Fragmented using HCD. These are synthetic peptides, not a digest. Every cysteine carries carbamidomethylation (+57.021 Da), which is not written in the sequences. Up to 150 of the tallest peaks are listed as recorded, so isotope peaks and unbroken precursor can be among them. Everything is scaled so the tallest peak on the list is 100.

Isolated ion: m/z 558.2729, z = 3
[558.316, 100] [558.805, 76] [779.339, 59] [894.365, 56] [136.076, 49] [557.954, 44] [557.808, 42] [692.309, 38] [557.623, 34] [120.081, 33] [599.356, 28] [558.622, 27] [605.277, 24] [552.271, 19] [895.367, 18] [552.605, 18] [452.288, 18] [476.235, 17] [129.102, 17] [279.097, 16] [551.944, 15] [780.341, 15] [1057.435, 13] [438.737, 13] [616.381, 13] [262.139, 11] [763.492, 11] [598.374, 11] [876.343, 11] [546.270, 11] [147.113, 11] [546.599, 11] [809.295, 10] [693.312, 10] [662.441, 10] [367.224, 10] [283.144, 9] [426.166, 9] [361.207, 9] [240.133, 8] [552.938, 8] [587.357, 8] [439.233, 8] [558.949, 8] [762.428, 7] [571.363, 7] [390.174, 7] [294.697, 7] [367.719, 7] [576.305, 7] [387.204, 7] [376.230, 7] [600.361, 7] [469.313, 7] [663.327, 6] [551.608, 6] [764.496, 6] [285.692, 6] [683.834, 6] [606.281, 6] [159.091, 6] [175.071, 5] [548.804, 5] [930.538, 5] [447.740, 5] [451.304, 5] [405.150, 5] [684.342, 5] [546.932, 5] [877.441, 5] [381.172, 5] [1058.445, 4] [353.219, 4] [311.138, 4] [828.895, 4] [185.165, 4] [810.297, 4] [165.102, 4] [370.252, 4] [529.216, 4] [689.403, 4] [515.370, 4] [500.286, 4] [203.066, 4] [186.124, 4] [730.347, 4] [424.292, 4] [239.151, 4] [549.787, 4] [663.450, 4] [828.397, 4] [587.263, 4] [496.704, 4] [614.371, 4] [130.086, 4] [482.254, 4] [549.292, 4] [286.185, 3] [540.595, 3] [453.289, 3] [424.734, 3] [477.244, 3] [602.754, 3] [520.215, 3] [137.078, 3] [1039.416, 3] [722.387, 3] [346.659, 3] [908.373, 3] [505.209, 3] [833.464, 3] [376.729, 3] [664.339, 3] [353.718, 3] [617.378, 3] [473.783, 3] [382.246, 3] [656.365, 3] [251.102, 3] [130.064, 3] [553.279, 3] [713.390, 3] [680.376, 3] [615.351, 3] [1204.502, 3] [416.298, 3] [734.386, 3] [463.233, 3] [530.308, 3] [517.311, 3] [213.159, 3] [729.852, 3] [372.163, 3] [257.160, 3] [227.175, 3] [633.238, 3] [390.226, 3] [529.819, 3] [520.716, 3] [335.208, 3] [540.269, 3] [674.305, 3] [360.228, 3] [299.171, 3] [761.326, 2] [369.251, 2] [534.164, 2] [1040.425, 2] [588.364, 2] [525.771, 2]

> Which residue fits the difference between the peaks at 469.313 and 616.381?
Subtraction gives 147.068, which matches the residue mass of phenylalanine (F) (147.068).

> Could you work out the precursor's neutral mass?
Take the m/z, subtract 1.00728, multiply what remains by 3, and you get 1671.797 Da.

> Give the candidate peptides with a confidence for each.
QKLVFYDSSEDVDK, 0.99

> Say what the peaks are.
mz,ion
147.113,y1
262.139,y2
361.207,y3
476.235,y4
605.277,y5
692.309,y6
346.659,y6^2
779.339,y7
390.174,y7^2
894.365,y8
1057.435,y9
529.216,y9^2
1204.502,y10
602.754,y10^2
257.160,b2
469.313,b4
616.381,b5
390.226,b6^2
447.740,b7^2
129.102,y1-H2O
130.086,y1-NH3
587.263,y5-H2O
674.305,y6-H2O
761.326,y7-H2O
381.172,y7-H2O^2
1039.416,y9-H2O
520.215,y9-H2O^2
239.151,b2-H2O
240.133,b2-NH3
120.081,b2-H2O^2
353.219,b3-NH3
451.304,b4-H2O
452.288,b4-NH3
598.374,b5-H2O
599.356,b5-NH3
877.441,b7-NH3
438.737,b7-H2O^2
482.254,b8-H2O^2
525.771,b9-H2O^2
552.271,p-H2O^3
175.071,internal SS
185.165,internal LV-CO
203.066,internal DS
213.159,internal LV
251.102,internal YD-CO
279.097,internal YD
283.144,internal FY-CO
311.138,internal FY
360.228,internal LVF
426.166,internal FYD
136.076,immonium Y
137.078,immonium Y 13C
453.289,b4-NH3 13C
520.716,y9-H2O^2 13C
552.605,p-H2O^3 13C
552.938,p-H2O^3 13C2
600.361,b5-NH3 13C
606.281,y5 13C
693.312,y6 13C
780.341,y7 13C
895.367,y8 13C
1040.425,y9-H2O 13C
1058.445,y9 13C

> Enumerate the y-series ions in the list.
y1, y2, y3, y4, y5, y6, y7, y8, y9 and y10.